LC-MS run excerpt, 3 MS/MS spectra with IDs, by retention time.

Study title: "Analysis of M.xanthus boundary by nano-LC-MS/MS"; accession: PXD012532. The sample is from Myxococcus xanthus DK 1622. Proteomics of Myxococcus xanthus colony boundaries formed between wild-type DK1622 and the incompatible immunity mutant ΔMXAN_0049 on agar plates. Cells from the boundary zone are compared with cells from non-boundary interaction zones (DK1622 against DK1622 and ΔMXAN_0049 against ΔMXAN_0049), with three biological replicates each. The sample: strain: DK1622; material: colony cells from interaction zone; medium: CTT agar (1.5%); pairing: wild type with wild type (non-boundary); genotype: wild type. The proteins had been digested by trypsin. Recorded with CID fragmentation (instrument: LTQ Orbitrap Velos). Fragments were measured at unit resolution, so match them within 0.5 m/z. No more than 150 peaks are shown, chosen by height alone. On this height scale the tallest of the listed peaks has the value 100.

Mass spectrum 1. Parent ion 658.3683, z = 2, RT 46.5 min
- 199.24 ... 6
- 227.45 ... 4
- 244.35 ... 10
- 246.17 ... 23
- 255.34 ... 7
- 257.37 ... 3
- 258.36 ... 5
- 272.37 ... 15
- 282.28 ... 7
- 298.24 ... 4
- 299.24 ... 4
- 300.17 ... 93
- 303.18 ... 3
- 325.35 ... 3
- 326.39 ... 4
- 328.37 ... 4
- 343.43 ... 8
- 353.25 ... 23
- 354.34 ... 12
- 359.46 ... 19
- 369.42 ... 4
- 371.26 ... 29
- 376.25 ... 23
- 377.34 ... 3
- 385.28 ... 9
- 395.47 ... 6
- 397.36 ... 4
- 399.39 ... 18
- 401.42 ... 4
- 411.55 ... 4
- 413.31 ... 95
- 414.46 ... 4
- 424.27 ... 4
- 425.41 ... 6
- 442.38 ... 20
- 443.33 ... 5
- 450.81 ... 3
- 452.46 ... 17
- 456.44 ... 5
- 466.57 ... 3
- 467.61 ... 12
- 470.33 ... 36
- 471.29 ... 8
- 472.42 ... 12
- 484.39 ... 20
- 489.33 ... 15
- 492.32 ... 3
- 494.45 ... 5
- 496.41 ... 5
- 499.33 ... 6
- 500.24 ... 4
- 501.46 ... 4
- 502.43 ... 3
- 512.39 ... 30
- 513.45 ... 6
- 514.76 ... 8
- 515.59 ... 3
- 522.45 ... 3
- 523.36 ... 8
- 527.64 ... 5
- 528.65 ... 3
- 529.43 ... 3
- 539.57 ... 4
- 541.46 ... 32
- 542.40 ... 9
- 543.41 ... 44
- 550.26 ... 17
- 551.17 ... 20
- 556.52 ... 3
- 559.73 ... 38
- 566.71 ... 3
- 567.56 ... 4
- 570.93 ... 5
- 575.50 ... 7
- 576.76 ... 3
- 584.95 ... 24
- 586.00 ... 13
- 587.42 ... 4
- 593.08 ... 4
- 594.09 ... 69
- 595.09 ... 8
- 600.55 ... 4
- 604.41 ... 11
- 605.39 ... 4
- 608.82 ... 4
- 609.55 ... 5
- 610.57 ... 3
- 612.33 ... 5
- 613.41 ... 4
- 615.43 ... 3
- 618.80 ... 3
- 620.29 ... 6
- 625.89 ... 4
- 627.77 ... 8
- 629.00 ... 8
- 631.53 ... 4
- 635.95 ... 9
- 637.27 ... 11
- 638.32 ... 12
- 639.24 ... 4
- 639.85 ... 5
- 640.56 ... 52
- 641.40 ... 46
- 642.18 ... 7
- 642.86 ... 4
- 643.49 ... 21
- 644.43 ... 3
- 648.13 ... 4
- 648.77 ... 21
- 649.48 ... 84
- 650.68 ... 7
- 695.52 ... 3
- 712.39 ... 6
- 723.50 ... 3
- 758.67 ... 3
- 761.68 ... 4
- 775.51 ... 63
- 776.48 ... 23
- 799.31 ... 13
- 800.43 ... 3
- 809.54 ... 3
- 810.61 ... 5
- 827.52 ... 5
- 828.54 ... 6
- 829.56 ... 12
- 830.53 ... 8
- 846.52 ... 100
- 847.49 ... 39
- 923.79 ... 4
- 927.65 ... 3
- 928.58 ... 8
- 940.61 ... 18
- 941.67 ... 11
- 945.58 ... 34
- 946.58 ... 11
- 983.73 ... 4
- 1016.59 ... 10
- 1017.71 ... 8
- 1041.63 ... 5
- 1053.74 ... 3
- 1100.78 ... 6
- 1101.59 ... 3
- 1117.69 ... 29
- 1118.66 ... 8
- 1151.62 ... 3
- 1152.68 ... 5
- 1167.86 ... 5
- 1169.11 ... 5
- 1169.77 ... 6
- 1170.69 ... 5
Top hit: VVTAVANGDLTQK 99%
Calculated monoisotopic mass: 1314.7143 Da
Annotated peaks: 846.52 -> y8, 300.17 -> b3, 649.48 -> parent-H2O++, 775.51 -> y7, 847.49 -> y8 M+1, 559.73 -> y11++, 470.33 -> b5, 945.58 -> y9, 541.46 -> b6, 371.26 -> b4, 1117.69 -> y11, 353.25 -> b4-H2O, 376.25 -> y3, 776.48 -> y7 M+1, 442.38 -> a5, 940.61 -> b10, 489.33 -> y4, 272.37 -> a3, 472.42 -> y4-NH3, 638.32 -> b7-NH3, 946.58 -> y9 M+1, 941.67 -> b10 M+1, 604.41 -> y5, 1016.59 -> y10, 542.40 -> b6 M+1, 928.58 -> y9-NH3, 523.36 -> b6-H2O, 1118.66 -> y11 M+1, 1017.71 -> y10 M+1, 282.28 -> b3-H2O, 199.24 -> b2, 712.39 -> b8, 1169.77 -> b12, 827.52 -> b9, 1170.69 -> b12 M+1, 1152.68 -> b12-NH3, 1041.63 -> b11, 605.39 -> y5 M+1, 639.24 -> b7-NH3 M+1, 587.42 -> y5-NH3, 695.52 -> b8-NH3, 377.34 -> y3 M+1, 809.54 -> b9-H2O

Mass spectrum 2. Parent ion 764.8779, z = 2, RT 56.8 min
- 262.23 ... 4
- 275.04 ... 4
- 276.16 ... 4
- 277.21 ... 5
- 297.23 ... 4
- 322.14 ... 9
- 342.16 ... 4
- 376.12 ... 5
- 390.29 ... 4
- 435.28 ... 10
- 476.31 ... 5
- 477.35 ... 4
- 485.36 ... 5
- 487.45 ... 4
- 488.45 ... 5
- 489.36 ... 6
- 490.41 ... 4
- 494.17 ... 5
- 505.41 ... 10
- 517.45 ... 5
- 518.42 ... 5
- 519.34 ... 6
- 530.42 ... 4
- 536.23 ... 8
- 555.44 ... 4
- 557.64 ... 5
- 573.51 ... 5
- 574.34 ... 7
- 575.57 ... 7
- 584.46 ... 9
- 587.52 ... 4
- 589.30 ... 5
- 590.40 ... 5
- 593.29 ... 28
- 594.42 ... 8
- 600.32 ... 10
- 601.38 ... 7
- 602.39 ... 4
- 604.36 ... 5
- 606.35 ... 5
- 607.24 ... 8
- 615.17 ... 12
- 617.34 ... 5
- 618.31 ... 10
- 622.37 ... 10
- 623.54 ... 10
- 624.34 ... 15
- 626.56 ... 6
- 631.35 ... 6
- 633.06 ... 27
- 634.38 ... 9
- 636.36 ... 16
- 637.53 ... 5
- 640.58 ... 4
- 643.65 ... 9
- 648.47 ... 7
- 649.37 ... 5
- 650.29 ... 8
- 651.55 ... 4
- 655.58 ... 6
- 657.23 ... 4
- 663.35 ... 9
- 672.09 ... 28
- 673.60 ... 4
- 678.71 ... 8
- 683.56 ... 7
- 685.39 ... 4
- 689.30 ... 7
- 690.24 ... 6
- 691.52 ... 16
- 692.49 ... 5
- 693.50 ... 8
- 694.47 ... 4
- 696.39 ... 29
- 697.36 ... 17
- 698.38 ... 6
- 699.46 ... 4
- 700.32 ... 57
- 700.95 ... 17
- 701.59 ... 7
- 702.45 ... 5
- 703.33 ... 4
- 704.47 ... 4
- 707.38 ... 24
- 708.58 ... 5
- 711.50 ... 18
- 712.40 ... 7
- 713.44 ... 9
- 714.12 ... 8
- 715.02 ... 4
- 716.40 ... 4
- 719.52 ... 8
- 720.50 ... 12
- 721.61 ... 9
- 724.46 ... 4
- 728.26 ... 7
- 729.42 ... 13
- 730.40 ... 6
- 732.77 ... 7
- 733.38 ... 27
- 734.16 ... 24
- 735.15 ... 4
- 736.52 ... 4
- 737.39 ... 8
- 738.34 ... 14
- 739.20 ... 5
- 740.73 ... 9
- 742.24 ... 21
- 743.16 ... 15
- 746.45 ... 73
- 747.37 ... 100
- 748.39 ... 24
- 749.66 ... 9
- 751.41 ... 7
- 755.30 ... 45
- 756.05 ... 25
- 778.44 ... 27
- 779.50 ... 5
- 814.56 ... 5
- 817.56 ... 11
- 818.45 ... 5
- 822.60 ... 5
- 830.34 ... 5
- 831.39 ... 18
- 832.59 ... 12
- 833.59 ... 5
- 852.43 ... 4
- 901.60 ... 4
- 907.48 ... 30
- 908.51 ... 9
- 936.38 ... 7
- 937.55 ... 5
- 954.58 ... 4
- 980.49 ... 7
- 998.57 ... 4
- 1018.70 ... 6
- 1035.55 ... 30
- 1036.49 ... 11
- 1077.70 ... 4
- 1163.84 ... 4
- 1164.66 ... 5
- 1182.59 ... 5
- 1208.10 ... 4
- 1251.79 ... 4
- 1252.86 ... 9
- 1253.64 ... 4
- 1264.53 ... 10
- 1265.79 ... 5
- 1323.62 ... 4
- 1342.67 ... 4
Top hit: YTTQQEANGTLFR 99%
Calculated monoisotopic mass: 1527.7318 Da
Annotated peaks: 907.48 -> y8, 1035.55 -> y9, 593.29 -> y5, 733.38 -> b6-H2O, 778.44 -> y7, 633.06 -> y11++, 756.05 -> parent-H2O++, 707.38 -> y6, 1036.49 -> y9 M+1, 622.37 -> b5, 1264.53 -> y11, 435.28 -> y3, 322.14 -> y2, 908.51 -> y8 M+1, 536.23 -> y4, 594.42 -> y5 M+1, 751.41 -> b6, 936.38 -> b8, 519.34 -> y4-NH3, 604.36 -> b5-H2O, 476.31 -> b4-H2O, 494.17 -> b4, 779.50 -> y7 M+1, 708.58 -> y6 M+1, 937.55 -> b8 M+1

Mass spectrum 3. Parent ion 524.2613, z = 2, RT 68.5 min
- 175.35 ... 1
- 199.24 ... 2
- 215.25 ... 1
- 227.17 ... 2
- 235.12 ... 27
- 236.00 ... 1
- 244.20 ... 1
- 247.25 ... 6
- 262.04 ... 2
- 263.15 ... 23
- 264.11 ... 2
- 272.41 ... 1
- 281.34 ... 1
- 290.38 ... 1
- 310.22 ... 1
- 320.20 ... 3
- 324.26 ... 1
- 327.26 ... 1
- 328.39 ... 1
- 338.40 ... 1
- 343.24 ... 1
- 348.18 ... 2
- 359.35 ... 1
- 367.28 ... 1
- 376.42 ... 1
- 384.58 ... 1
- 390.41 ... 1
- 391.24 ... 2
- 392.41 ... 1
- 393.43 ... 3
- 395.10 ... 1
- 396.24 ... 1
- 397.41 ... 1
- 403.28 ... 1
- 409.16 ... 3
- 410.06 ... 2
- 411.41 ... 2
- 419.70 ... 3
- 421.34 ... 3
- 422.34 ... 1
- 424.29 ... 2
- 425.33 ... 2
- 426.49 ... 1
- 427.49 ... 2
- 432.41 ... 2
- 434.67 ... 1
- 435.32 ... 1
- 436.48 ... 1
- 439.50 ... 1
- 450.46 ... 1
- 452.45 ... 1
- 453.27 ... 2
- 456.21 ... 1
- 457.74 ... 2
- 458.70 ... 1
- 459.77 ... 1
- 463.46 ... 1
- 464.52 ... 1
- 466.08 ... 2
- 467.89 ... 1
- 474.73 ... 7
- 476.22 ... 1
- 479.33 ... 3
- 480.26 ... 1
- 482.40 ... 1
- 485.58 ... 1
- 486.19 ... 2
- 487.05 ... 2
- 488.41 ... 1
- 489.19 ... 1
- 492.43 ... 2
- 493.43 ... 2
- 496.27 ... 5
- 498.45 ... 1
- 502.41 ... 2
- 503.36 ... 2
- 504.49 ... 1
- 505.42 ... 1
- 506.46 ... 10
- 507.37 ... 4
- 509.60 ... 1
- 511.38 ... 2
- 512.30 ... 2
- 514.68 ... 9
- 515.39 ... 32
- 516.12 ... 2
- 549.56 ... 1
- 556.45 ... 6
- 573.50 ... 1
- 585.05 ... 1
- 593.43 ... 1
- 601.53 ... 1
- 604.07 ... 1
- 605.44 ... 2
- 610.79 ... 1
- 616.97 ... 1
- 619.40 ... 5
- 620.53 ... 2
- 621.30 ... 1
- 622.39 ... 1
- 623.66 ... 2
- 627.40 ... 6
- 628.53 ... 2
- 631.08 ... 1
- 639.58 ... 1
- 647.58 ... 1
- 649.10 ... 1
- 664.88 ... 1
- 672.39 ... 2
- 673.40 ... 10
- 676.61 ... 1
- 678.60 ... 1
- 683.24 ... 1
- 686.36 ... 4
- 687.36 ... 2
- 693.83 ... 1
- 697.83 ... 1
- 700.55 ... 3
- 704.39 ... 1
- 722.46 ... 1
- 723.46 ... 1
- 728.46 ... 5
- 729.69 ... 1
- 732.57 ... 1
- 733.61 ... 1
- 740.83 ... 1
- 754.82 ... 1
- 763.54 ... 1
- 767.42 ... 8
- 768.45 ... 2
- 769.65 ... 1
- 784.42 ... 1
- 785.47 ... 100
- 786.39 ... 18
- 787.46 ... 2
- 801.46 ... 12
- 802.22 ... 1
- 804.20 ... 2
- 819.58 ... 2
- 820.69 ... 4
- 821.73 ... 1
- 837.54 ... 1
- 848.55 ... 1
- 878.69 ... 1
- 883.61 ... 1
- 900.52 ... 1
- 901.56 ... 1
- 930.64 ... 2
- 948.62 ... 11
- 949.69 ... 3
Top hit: VYGTAFFDK 99%
Calculated monoisotopic mass: 1046.5073 Da
Annotated peaks: 785.47 -> y7, 515.39 -> parent-H2O++, 235.12 -> a2, 263.15 -> b2, 948.62 -> y8, 767.42 -> y7-H2O, 556.45 -> y4, 627.40 -> y5, 728.46 -> y6, 421.34 -> b4, 320.20 -> b3, 409.16 -> y3, 949.69 -> y8 M+1, 930.64 -> y8-H2O, 492.43 -> b5, 768.45 -> y7-H2O M+1, 628.53 -> y5 M+1, 422.34 -> b4 M+1